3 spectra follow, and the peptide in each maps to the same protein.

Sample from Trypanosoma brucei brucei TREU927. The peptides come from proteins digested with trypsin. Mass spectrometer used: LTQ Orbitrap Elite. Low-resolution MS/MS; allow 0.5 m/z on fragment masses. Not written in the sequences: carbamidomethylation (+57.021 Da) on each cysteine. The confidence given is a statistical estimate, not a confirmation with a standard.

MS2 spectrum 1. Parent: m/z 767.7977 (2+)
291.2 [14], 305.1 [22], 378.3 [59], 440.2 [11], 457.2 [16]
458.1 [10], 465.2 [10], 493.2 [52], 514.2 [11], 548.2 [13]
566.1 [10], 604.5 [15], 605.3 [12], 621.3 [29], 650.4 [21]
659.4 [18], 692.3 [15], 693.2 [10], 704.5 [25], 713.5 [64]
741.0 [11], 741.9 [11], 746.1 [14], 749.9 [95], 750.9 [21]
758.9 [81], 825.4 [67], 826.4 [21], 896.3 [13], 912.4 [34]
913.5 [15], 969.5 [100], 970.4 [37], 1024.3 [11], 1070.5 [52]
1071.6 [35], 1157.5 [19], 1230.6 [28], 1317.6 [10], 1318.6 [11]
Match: CGSCTGSGFQDSGSK, confident
Assigned peaks: 291.2 is y3+; 378.3 is y4+; 493.2 is y5+; 621.3 is y6+; 825.4 is y8+; 912.4 is y9+; 969.5 is y10+; 1070.5 is y11+; 1230.6 is y12+; 1317.6 is y13+; 659.4 is y13++; 305.1 is b3+; 465.2 is b4+; 566.1 is b5+; 1157.5 is b11+; 650.4 is y13-H2O++; 548.2 is b5-H2O+; 692.3 is b7-H2O+; 896.3 is b9-H2O+; 758.9 is precursor-H2O++; 826.4 is y8+ 13C; 913.5 is y9+ 13C; 970.4 is y10+ 13C; 1071.6 is y11+ 13C

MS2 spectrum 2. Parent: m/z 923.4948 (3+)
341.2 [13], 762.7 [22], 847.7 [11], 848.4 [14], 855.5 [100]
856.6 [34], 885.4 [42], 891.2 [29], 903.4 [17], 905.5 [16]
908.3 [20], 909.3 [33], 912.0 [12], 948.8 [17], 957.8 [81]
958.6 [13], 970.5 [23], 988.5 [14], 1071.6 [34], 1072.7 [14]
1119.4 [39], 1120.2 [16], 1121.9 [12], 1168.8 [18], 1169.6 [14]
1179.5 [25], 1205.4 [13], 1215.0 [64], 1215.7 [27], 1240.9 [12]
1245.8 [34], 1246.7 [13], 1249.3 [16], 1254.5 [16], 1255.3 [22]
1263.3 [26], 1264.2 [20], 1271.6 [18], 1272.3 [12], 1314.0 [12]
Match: NLIADFAKDEKPLELTDPQLQELK, confident
Assigned peaks: 855.5 is y7+; 970.5 is y8+; 1071.6 is y9+; 1314.0 is y11+; 762.7 is y13++; 1121.9 is y19++; 1179.5 is y20++; 1215.0 is y21++; 1271.6 is y22++; 341.2 is b3+; 988.5 is b9+; 1245.8 is b11+; 957.8 is b17++; 1255.3 is b22++; 891.2 is y15++ or b16-H2O++; 948.8 is y16++ or b17-H2O++; 856.6 is y7+ 13C; 1072.7 is y9+ 13C; 1246.7 is b11+ 13C

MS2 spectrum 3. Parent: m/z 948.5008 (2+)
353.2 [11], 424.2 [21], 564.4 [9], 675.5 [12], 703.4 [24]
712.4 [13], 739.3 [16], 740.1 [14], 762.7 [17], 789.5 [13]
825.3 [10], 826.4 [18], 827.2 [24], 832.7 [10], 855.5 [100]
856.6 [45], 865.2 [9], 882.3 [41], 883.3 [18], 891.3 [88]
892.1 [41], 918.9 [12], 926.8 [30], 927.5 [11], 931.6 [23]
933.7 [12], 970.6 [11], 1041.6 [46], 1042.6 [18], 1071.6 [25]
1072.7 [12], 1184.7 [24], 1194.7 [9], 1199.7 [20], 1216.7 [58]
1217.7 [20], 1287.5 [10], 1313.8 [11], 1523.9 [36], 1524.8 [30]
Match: DEKPLELTDPQLQELK, confident
Assigned peaks: 855.5 is y7+; 970.6 is y8+; 1071.6 is y9+; 1184.7 is y10+; 1313.8 is y11+; 1523.9 is y13+; 762.7 is y13++; 826.4 is y14++; 891.3 is y15++; 712.4 is b6+; 1041.6 is b9+; 882.3 is y15-H2O++; 856.6 is y7+ 13C; 1042.6 is b9+ 13C; 1072.7 is y9+ 13C; 1524.8 is y13+ 13C

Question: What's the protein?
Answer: Chaperone protein DNAJ, putative (Tb09.211.0330, Q38EC6).

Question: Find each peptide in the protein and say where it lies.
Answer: CGSCTGSGFQDSGSK (107-121), NLIADFAKDEKPLELTDPQLQELK (302-325), DEKPLELTDPQLQELK (310-325).

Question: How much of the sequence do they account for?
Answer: covered=39; length=334 residues; coverage=12%